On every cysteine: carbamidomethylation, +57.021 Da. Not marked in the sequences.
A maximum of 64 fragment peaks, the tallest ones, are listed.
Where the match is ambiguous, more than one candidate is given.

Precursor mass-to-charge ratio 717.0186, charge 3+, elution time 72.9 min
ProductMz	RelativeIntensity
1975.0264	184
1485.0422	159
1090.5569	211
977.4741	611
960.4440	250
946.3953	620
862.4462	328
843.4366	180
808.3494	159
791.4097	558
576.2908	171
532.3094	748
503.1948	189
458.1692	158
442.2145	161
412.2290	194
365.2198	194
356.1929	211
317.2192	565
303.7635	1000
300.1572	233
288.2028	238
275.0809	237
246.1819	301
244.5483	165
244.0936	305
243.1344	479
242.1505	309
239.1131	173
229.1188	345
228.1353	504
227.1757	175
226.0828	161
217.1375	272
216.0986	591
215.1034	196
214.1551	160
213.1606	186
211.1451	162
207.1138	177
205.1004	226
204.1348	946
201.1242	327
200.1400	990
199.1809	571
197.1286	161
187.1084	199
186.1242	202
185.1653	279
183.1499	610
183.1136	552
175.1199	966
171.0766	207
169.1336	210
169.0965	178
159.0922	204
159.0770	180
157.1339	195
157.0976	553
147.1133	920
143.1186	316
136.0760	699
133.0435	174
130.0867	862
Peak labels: y1 +K at 147.1133; y2 +G at 204.1348; y3 +L at 317.2192; y5 +SQ at 532.3094; y7 +MQ at 791.4097; y8 +A at 862.4462; y9 +D at 977.4741; y10 +I at 1090.5569; b2 +CN at 275.0809; b4 +LD at 503.1948; b9 at 946.3953; y1-17 at 130.0867; y2-18 at 186.1242; y2-17 at 187.1084; y9-17 at 960.4440; a1 at 133.0435; int. GLE at 300.1572
Call: CNLDGSGLEIIDAMQSQLGK - near certain
Mods: only the fixed ones | Theoretical neutral mass: 2148.0191 Da | Precursor error: +6.9 ppm | Bond coverage: 11 of 19 | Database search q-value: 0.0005 | Taxon: Equus caballus | Stretches of unproven order: C1-N2, L3-D4, G5-E9, M14-Q15, S16-Q17

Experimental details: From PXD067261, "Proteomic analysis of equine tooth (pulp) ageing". The sample comes from Equus caballus. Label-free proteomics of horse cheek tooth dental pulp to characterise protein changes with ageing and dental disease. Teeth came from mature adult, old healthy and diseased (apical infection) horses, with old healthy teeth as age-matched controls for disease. Recorded for this sample: material: dental pulp of cheek tooth; extract: guanidine hydrochloride extract. The enzyme used for digestion was trypsin. The peptides were measured on Q Exactive HF.